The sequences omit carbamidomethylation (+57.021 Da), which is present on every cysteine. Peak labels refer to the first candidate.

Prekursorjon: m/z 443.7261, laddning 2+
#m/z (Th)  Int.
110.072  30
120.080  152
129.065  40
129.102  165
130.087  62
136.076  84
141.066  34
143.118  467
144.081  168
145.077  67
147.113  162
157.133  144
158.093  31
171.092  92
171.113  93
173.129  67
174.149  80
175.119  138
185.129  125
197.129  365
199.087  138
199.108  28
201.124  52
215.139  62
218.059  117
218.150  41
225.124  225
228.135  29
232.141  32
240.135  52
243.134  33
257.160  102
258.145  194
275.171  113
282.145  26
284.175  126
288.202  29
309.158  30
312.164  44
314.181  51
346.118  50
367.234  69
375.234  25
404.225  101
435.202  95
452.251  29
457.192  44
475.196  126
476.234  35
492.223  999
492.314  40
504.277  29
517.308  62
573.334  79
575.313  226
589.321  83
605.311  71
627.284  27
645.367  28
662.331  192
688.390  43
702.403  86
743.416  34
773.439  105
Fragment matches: 147.11 is y1; 275.17 is y2; 435.20 is y3; 492.22 is y4; 605.31 is y5; 662.33 is y6; 225.12 is b2; 282.15 is b3; 452.25 is b5; 129.10 is y1-H2O; 130.09 is y1-NH3; 257.16 is y2-H2O; 258.15 is y2-NH3; 475.20 is y4-NH3; 197.13 is a2; 228.14 is GLG internal; 346.12 is GCQ internal
Candidates:
- (-17.03)-QLGLGCQK (near certain)
Error: -0.2 ppm
Intensity explained: 44%
Cleavages seen: 6 of 7
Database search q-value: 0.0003
From protein: Aminoacylase-1 (ACY1, Q03154)
Protein positions: 44-51
Species: Homo sapiens
Measured neutral mass: 885.438 Da

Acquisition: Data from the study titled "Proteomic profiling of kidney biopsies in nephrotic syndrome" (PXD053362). The sample under study is from Homo sapiens. Sample details: material: laser-microdissected kidney biopsy tissue (FFPE); clinical group: idiopathic nephrotic syndrome. The protease used was trypsin. Instrument: Orbitrap Exploris 480; fragmentation: HCD.